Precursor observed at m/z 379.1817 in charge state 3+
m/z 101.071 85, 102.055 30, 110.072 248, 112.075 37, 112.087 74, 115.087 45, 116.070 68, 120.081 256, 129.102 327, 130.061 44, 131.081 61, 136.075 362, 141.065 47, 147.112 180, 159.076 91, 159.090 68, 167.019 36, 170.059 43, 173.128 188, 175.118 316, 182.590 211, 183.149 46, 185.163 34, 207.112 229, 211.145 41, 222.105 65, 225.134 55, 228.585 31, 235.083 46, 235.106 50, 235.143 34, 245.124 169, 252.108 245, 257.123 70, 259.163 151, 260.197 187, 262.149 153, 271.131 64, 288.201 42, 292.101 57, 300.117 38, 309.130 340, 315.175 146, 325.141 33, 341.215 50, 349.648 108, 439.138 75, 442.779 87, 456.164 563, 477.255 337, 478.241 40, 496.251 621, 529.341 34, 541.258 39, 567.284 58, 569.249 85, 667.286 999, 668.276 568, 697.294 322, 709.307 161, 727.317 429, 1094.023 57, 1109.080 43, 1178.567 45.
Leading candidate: NHGM[+15.9949]IASFSR
Estimated probability: 99%
Calculated monoisotopic mass: 1134.5240 Da
Error: -0.7 ppm
Cleavages seen: 8 of 9
Measured neutral mass: 1134.523 Da
Stretches of unproven order: N1-H2
Fragment ions: 175.118 y1 +R; 262.149 y2 +S; 496.251 y4 +SF; 567.284 y5 +A; 252.108 b2 +NH; 309.130 b3 +G; 456.164 b4 +M[+15.9949]; 228.585 b4 2+; 569.249 b5 +I; 727.317 b7 +AS; 245.124 y2-NH3; 478.241 y4-H2O; 235.083 b2-NH3; 292.101 b3-NH3; 439.138 b4-NH3; 709.307 b7-H2O; 110.072 immonium H; 112.087 immonium R-NH3; 120.081 immonium F

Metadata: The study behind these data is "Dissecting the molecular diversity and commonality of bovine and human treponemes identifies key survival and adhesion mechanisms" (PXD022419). Experimental condition: material: cell pellet. Protein digestion was performed with trypsin. The instrument in this experiment was Q Exactive.